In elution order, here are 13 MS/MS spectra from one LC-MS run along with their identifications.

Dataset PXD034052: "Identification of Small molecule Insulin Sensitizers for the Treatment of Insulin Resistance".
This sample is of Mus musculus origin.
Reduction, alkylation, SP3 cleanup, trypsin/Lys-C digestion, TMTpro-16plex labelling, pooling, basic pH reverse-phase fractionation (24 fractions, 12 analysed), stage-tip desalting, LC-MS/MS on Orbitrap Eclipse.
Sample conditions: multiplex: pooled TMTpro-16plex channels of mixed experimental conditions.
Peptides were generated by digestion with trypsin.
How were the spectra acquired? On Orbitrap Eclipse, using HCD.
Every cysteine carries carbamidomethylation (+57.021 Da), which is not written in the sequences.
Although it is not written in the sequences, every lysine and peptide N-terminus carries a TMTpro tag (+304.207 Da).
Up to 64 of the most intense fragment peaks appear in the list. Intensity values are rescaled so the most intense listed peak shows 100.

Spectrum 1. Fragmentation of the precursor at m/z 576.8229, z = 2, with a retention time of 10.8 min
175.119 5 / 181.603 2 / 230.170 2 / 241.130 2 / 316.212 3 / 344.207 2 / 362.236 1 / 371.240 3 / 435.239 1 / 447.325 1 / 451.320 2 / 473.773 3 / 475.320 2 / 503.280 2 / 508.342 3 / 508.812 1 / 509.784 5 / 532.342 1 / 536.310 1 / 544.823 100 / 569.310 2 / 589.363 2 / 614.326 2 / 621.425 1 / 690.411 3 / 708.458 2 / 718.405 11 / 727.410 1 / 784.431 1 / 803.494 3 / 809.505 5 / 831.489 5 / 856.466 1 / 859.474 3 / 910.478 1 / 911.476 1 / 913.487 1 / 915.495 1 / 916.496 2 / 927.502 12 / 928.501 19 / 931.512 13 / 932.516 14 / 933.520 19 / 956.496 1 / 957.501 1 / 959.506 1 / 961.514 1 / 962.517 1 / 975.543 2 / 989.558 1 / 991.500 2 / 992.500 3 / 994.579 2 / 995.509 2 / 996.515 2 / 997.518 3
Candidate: GLGGELM(ox)R 90%
Cleavages seen: 7 of 7
Peaks accounted for: 175.119 (y1); 362.236 (b1); 371.240 (y3-CH4SO); 435.239 (y3); 447.325 (a2); 475.320 (b2); 532.342 (b3); 544.823 (p-CH4SO^2+); 589.363 (b4); 614.326 (y6-CH4SO); 690.411 (a5); 718.405 (b5); 727.410 (y7-CH4SO); 803.494 (a6); 831.489 (b6)

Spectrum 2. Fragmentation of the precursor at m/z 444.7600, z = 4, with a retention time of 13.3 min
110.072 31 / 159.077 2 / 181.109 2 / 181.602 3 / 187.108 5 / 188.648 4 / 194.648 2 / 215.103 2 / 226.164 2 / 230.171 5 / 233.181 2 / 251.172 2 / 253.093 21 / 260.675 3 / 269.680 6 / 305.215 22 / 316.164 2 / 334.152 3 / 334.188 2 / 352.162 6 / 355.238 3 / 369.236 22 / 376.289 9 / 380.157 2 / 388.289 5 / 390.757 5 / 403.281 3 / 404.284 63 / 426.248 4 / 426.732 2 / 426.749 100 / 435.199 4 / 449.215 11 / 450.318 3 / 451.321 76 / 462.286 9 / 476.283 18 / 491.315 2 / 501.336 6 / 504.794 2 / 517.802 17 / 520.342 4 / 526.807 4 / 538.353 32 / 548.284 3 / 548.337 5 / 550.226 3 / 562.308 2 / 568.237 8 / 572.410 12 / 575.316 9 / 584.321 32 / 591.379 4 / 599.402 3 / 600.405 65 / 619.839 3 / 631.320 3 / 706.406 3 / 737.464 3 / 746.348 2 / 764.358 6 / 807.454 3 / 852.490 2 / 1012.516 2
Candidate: VPVHDVTDASK 99%
Cleavages seen: 10 of 10
Peaks accounted for: 110.072 (imm H); 159.077 (int(AS)); 187.108 (int(DV-CO)); 215.103 (int(DV)); 226.164 (y1^2+); 253.093 (int(HD)); 260.675 (y2-H2O^2+); 269.680 (y2^2+); 305.215 (whole tag); 334.188 (int(PVH)); 352.162 (int(VHD)); 369.236 (b4^2+); 376.289 (a1); 404.284 (b1); 426.749 (b5^2+); 449.215 (int(PVHD)); 451.321 (y1); 476.283 (b6^2+); 501.336 (b2); 517.802 (b7-H2O^2+); 520.342 (y2-H2O); 526.807 (b7^2+); 538.353 (y2); 548.284 (int(PVHDV)); 572.410 (a3); 575.316 (b8-H2O^2+); 584.321 (b8^2+); 591.379 (y3-H2O); 600.405 (b3); 619.839 (b9^2+); 706.406 (y4-H2O); 737.464 (b4); 807.454 (y5-H2O); 852.490 (b5)

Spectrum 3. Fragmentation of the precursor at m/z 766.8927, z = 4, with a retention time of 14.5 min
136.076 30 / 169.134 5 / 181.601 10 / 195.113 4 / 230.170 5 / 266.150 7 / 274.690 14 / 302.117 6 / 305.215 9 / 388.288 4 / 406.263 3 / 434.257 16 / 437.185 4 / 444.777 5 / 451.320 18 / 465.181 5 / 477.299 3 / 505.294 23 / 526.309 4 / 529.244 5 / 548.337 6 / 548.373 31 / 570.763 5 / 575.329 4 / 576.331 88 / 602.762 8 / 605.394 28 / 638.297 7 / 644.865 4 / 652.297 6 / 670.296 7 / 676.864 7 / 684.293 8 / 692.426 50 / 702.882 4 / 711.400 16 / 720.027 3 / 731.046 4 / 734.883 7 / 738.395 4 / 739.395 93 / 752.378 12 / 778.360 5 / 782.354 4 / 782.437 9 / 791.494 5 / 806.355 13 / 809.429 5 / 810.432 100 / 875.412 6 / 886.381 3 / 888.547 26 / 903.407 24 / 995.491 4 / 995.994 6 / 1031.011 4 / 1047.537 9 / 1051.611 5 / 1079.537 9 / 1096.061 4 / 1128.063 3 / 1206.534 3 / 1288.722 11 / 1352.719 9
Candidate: EAAYAPPASGNQNHPGM(ox)YPVSGPK 98%
Cleavages seen: 16 of 23
Peaks accounted for: 136.076 (imm Y); 195.113 (int(PP)); 266.150 (int(APP)); 274.690 (y2^2+); 302.117 (int(PGM(ox))); 305.215 (whole tag); 406.263 (a1); 434.257 (b1); 444.777 (y6^2+); 451.320 (y1); 465.181 (int(PGM(ox)Y)); 477.299 (a2); 505.294 (b2); 526.309 (y7^2+); 548.337 (a3); 548.373 (y2); 576.331 (b3); 605.394 (y3); 644.865 (y10-CH4SO^2+); 676.864 (y10^2+); 692.426 (y4); 711.400 (a4); 720.027 (y18^3+); 739.395 (b4); 752.378 (y19^3+); 782.437 (a5); 791.494 (y5); 810.432 (b5); 888.547 (y6); 995.491 (y16^2+); 995.994 (y16^2+ iso1); 1031.011 (y17^2+); 1047.537 (y18-CH4SO^2+); 1051.611 (y7); 1079.537 (y18^2+); 1096.061 (y19-CH4SO^2+); 1128.063 (y19^2+); 1288.722 (y10-CH4SO); 1352.719 (y10)

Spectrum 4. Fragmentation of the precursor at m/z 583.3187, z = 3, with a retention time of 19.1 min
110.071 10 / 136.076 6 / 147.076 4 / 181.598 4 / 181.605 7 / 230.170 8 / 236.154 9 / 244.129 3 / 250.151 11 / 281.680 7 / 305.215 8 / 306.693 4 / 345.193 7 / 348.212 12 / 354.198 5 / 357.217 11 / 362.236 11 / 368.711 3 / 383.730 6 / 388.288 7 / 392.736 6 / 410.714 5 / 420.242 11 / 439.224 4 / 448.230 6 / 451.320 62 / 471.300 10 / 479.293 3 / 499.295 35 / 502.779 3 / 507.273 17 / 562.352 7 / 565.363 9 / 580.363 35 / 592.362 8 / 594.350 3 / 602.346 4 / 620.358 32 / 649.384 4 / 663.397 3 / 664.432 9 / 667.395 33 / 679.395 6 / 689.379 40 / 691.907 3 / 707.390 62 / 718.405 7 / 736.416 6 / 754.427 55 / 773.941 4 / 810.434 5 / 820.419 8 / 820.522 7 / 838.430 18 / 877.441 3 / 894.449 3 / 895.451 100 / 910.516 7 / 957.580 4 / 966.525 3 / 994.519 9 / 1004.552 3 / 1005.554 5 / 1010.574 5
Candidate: DSLSMGVSSEK 99%
Cleavages seen: 10 of 10
Peaks accounted for: 244.129 (int(GVS)); 281.680 (y2-H2O^2+); 305.215 (whole tag); 368.711 (y4-H2O^2+); 420.242 (b1); 451.320 (y1); 507.273 (b2); 562.352 (y2-H2O); 580.363 (y2); 592.362 (a3); 602.346 (b3-H2O); 620.358 (b3); 649.384 (y3-H2O); 667.395 (y3); 679.395 (a4); 689.379 (b4-H2O); 707.390 (b4); 736.416 (y4-H2O); 754.427 (y4); 810.434 (a5); 820.419 (b5-H2O); 838.430 (b5); 877.441 (b6-H2O); 895.451 (b6); 910.516 (y6); 966.525 (a7); 994.519 (b7)

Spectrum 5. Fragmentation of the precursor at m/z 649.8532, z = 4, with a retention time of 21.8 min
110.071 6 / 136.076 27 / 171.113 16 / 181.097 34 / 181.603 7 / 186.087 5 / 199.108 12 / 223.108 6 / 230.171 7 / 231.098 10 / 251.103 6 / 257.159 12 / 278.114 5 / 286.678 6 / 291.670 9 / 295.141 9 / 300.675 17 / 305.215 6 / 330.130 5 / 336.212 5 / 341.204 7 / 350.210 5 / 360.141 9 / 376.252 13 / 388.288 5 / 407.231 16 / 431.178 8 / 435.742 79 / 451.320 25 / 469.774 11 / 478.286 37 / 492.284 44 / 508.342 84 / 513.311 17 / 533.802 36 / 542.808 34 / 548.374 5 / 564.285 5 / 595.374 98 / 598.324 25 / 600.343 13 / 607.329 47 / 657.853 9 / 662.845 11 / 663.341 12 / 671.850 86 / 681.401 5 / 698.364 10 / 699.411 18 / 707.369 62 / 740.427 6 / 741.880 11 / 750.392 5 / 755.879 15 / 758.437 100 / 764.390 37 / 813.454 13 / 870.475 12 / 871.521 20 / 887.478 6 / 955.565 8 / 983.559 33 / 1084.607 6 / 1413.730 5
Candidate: AHSVNGITEEANPTIYSGK 99%
Cleavages seen: 17 of 18
Peaks accounted for: 110.071 (imm H); 136.076 (imm Y); 171.113 (int(GI)); 181.097 (int(PT-H2O)); 186.087 (int(AN)); 199.108 (int(PT)); 223.108 (int(YS-CO)); 231.098 (int(TE)); 251.103 (int(YS)); 257.159 (b2^2+); 291.670 (b3-H2O^2+); 300.675 (b3^2+); 305.215 (whole tag); 330.130 (int(EEA)); 341.204 (b4-H2O^2+); 350.210 (b4^2+); 360.141 (int(TEE)); 376.252 (b1); 407.231 (b5^2+); 431.178 (int(TEEA)); 435.742 (b6^2+); 451.320 (y1); 492.284 (b7^2+); 508.342 (y2); 513.311 (b2); 533.802 (b8-H2O^2+); 542.808 (b8^2+); 595.374 (y3); 598.324 (b9-H2O^2+); 600.343 (b3); 607.329 (b9^2+); 662.845 (b10-H2O^2+); 663.341 (b10-NH3^2+); 671.850 (b10^2+); 681.401 (b4-H2O); 698.364 (b11-H2O^2+); 699.411 (b4); 707.369 (b11^2+); 740.427 (y4-H2O); 755.879 (b12-NH3^2+); 758.437 (y4); 764.390 (b12^2+); 813.454 (b5); 870.475 (b6); 871.521 (y5); 955.565 (a7); 983.559 (b7); 1084.607 (b8); 1413.730 (b11)

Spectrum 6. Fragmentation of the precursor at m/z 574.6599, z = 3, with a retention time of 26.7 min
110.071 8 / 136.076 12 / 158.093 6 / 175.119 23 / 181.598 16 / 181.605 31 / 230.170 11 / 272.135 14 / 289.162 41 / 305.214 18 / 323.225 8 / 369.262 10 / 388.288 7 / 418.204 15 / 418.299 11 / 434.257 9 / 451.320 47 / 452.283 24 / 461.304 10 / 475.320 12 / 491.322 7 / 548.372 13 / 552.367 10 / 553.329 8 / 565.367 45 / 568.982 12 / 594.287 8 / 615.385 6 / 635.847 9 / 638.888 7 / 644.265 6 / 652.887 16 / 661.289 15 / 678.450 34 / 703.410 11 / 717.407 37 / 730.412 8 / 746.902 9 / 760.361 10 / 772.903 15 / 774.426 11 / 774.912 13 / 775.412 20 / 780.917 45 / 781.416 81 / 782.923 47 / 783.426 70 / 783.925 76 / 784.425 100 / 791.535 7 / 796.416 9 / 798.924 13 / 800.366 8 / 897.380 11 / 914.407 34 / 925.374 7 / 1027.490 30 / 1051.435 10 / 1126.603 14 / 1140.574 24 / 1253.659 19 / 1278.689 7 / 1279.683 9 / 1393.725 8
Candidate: FLLINRNEENR 99%
Cleavages seen: 8 of 10
Peaks accounted for: 158.093 (y1-NH3); 175.119 (y1); 272.135 (y2-NH3); 289.162 (y2); 305.214 (whole tag); 418.204 (y3); 452.283 (b1); 565.367 (b2); 568.982 (p-NH3^3+); 635.847 (y10^2+); 644.265 (y5-NH3); 652.887 (b8^2+); 661.289 (y5); 678.450 (b3); 717.407 (b9^2+); 774.426 (b10^2+); 791.535 (b4); 800.366 (y6-NH3); 914.407 (y7-NH3); 1027.490 (y8-NH3); 1140.574 (y9-NH3); 1253.659 (y10-NH3)

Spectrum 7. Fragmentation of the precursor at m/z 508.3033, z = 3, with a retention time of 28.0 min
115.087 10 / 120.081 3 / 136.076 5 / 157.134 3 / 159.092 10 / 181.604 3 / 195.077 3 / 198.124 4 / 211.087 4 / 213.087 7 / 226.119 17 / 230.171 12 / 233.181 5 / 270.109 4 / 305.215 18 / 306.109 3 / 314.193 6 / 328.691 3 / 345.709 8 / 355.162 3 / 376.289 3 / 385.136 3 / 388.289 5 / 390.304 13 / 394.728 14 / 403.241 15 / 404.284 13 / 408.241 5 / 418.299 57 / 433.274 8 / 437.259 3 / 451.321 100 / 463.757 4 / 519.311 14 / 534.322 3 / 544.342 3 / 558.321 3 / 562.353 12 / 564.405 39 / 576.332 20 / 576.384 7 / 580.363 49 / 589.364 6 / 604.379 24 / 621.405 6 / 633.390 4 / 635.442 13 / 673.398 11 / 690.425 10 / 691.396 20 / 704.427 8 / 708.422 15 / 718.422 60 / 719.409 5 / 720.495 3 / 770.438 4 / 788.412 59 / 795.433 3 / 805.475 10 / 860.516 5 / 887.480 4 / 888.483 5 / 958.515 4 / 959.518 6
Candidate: LWNPQEK 99%
Cleavages seen: 6 of 6
Peaks accounted for: 159.092 (imm W); 198.124 (int(PQ-CO)); 226.119 (int(PQ)); 305.215 (whole tag); 345.709 (y3-H2O^2+); 355.162 (int(PQE)); 390.304 (a1); 394.728 (y4-NH3^2+); 403.241 (y4^2+); 418.299 (b1); 451.321 (y1); 562.353 (y2-H2O); 576.384 (a2); 580.363 (y2); 604.379 (b2); 690.425 (a3); 691.396 (y3-NH3); 708.422 (y3); 718.422 (b3); 805.475 (y4)
Another precursor seems to contribute: VDGPDVALK [z=3] - 519.311 (b2); 564.405 (y2); 576.332 (b3); 635.442 (y3); 788.412 (b5); 887.480 (b6); 958.515 (b7)

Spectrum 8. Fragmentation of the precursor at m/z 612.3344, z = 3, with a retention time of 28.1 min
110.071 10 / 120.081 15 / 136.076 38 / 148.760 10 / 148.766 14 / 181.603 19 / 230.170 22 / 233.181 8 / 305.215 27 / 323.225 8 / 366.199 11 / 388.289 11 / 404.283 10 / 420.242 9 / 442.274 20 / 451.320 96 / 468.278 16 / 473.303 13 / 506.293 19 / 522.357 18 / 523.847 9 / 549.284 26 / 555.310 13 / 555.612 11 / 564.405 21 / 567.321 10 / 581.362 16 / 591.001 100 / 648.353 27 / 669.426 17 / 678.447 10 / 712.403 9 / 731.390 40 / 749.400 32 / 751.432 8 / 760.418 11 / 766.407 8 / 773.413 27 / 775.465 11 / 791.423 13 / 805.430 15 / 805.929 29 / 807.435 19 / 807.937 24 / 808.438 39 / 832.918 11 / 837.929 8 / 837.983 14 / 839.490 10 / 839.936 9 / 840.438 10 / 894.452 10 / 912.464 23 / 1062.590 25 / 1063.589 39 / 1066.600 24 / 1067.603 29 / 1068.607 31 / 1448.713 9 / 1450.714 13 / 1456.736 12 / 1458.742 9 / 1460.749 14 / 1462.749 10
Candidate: DEVTYMNNLK 99%
Cleavages seen: 8 of 9
Peaks accounted for: 136.076 (imm Y); 305.215 (whole tag); 420.242 (b1); 451.320 (y1); 549.284 (b2); 564.405 (y2); 648.353 (b3); 678.447 (y3); 731.390 (b4-H2O); 749.400 (b4); 775.465 (y4-NH3); 894.452 (b5-H2O); 912.464 (b5)

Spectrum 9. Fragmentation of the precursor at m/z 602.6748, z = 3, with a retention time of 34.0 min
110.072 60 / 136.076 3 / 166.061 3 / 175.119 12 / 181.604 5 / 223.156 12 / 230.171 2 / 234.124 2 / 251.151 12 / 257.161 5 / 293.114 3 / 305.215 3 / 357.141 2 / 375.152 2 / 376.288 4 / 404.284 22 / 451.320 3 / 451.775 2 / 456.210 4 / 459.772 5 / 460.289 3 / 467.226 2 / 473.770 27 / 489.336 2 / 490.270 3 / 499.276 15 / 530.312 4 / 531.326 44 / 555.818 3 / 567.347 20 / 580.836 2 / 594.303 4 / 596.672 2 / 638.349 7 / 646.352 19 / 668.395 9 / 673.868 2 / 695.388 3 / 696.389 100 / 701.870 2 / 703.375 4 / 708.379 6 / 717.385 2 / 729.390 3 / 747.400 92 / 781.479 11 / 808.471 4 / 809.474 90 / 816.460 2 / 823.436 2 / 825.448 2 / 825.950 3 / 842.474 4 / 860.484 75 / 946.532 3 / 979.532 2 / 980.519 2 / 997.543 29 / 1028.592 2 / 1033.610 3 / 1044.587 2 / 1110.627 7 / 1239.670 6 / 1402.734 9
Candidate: VYEIHITDASVVR 99%
Cleavages seen: 11 of 12
Peaks accounted for: 110.072 (imm H); 136.076 (imm Y); 175.119 (y1); 223.156 (int(IH-CO)); 251.151 (int(IH)); 257.161 (y2-NH3); 293.114 (int(YE)); 305.215 (whole tag); 375.152 (int(TDAS)); 376.288 (a1); 404.284 (b1); 460.289 (y4); 467.226 (int(HITD)); 473.770 (b5^2+); 490.270 (y9-H2O^2+); 499.276 (y9^2+); 530.312 (b6^2+); 531.326 (y5); 555.818 (y10^2+); 567.347 (b2); 580.836 (b7^2+); 596.672 (p-H2O^3+); 638.349 (b8^2+); 646.352 (y6); 668.395 (a3); 673.868 (b9^2+); 696.389 (b3); 701.870 (y12^2+); 708.379 (b10-H2O^2+); 717.385 (b10^2+); 729.390 (y7-H2O); 747.400 (y7); 781.479 (a4); 809.474 (b4); 816.460 (b12^2+); 842.474 (y8-H2O); 860.484 (y8); 946.532 (b5); 979.532 (y9-H2O); 980.519 (y9-NH3); 997.543 (y9); 1110.627 (y10); 1239.670 (y11); 1402.734 (y12)

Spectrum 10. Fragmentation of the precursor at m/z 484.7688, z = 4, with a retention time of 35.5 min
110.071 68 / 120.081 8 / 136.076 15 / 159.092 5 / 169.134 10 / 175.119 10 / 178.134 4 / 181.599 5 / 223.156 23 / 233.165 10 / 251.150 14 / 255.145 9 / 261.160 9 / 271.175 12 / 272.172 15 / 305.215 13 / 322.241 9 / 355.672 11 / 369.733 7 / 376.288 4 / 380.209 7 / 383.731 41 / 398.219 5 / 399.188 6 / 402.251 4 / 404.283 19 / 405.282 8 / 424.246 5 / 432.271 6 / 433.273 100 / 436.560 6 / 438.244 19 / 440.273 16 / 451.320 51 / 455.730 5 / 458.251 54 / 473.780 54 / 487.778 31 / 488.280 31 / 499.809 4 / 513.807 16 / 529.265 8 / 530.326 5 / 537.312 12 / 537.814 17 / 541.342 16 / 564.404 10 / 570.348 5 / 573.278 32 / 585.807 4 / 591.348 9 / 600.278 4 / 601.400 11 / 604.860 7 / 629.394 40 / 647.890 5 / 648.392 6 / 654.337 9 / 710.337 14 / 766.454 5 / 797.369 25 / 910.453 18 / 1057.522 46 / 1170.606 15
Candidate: QPVHIFLSHDWPR 99%
Cleavages seen: 12 of 12
Peaks accounted for: 110.071 (imm H); 120.081 (imm F); 159.092 (imm W); 175.119 (y1); 223.156 (int(HI-CO)); 233.165 (int(IF-CO)); 251.150 (int(HI)); 255.145 (y2-NH3); 261.160 (int(IF)); 272.172 (y2); 305.215 (whole tag); 355.672 (y5^2+); 383.731 (b4^2+); 398.219 (int(HIF)); 399.188 (y6^2+); 405.282 (a1); 433.273 (b1); 436.560 (y10^3+); 440.273 (b5^2+); 455.730 (y7^2+); 458.251 (y3); 513.807 (b6^2+); 529.265 (y8^2+); 530.326 (b2); 570.348 (b7^2+); 573.278 (y4); 585.807 (y9^2+); 601.400 (a3); 604.860 (b8-H2O^2+); 629.394 (b3); 654.337 (y10^2+); 710.337 (y5); 766.454 (b4); 797.369 (y6); 910.453 (y7); 1057.522 (y8); 1170.606 (y9)

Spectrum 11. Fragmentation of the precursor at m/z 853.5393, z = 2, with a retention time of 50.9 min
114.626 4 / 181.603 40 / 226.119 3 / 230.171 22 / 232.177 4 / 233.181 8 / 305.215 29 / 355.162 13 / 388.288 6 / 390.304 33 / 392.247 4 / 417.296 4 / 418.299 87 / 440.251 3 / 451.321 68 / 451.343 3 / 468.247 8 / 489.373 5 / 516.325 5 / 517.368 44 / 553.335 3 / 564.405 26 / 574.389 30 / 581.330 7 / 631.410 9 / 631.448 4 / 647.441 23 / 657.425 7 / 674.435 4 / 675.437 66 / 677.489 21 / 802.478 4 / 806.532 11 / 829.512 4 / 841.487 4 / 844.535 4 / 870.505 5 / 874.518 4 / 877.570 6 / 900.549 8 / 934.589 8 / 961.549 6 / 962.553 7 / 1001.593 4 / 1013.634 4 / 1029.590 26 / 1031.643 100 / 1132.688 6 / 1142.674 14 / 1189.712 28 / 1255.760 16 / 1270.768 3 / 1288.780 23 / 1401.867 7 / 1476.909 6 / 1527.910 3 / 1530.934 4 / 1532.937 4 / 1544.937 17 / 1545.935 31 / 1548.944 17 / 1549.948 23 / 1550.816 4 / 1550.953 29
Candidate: LVGTPGAELLK 99%
Cleavages seen: 10 of 10
Peaks accounted for: 226.119 (int(PGA)); 305.215 (whole tag); 355.162 (int(PGAE)); 390.304 (a1); 418.299 (b1); 451.321 (y1); 468.247 (int(PGAEL)); 489.373 (a2); 516.325 (y7^2+); 517.368 (b2); 564.405 (y2); 574.389 (b3); 581.330 (int(PGAELL)); 647.441 (a4); 657.425 (b4-H2O); 675.437 (b4); 677.489 (y3); 806.532 (y4); 829.512 (b6); 844.535 (p-H2O^2+); 877.570 (y5); 900.549 (b7); 934.589 (y6); 1001.593 (a8); 1013.634 (y7-H2O); 1029.590 (b8); 1031.643 (y7); 1132.688 (y8); 1142.674 (b9); 1189.712 (y9); 1255.760 (b10); 1270.768 (y10-H2O); 1288.780 (y10)

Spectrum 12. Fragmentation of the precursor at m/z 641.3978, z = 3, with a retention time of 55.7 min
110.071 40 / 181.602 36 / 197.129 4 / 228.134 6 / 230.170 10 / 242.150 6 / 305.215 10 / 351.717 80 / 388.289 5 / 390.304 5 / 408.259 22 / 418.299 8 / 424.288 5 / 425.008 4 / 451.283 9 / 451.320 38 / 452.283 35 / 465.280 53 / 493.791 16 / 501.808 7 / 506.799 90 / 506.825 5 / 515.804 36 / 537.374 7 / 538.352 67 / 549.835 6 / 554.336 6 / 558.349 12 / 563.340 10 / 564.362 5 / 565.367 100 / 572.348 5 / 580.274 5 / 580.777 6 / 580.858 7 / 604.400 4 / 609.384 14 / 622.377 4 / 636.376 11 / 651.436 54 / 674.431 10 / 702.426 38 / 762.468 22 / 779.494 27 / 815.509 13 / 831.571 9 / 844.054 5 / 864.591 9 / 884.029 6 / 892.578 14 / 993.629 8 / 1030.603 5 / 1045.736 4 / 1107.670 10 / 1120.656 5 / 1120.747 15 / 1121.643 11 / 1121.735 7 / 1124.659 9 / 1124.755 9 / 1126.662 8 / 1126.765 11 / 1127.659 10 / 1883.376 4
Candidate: FLHLNTLQLSK 99%
Cleavages seen: 10 of 10
Peaks accounted for: 110.071 (imm H); 228.134 (int(LN)); 242.150 (int(LQ)); 305.215 (whole tag); 351.717 (b3^2+); 408.259 (b4^2+); 424.288 (a1); 451.320 (y1); 452.283 (b1); 465.280 (b5^2+); 506.799 (b6-H2O^2+); 515.804 (b6^2+); 537.374 (a2); 538.352 (y2); 554.336 (y7^2+); 563.340 (b7-H2O^2+); 565.367 (b2); 572.348 (b7^2+); 636.376 (b8^2+); 651.436 (y3); 674.431 (a3); 702.426 (b3); 762.468 (y4-NH3); 779.494 (y4); 815.509 (b4); 892.578 (y5); 993.629 (y6); 1030.603 (b6); 1107.670 (y7); 1126.662 (b7-NH3); 1127.659 (b7-NH3 iso1)

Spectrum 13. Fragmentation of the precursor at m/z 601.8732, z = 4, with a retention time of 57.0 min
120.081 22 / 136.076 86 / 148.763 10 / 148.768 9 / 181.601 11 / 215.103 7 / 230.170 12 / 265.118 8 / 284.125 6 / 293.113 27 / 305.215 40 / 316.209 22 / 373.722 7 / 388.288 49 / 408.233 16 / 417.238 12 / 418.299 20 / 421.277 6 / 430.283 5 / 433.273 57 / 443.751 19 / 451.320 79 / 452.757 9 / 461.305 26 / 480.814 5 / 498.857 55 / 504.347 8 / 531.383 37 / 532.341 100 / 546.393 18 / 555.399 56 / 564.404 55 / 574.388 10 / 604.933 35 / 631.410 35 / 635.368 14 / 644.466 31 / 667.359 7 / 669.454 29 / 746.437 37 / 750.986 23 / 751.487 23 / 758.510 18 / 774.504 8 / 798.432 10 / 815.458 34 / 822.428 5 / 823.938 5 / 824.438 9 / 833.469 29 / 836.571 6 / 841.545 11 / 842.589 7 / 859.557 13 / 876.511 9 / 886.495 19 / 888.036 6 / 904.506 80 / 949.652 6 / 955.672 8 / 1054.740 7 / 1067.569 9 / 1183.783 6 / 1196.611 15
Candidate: QVVDSAYEVIKLK 99%
Cleavages seen: 12 of 12
Peaks accounted for: 136.076 (imm Y); 215.103 (int(VD)); 265.118 (int(YE-CO)); 293.113 (int(YE)); 305.215 (whole tag); 433.273 (b1); 451.320 (y1); 498.857 (y3^2+); 504.347 (a2); 532.341 (b2); 546.393 (y2-H2O); 555.399 (y4^2+); 564.404 (y2); 604.933 (y5^2+); 631.410 (b3); 669.454 (y6^2+); 746.437 (b4); 750.986 (y7^2+); 751.487 (y7^2+ iso1); 774.504 (int(EVIK)); 815.458 (b5-H2O); 833.469 (b5); 876.511 (a6); 886.495 (b6-H2O); 904.506 (b6); 1067.569 (b7); 1196.611 (b8)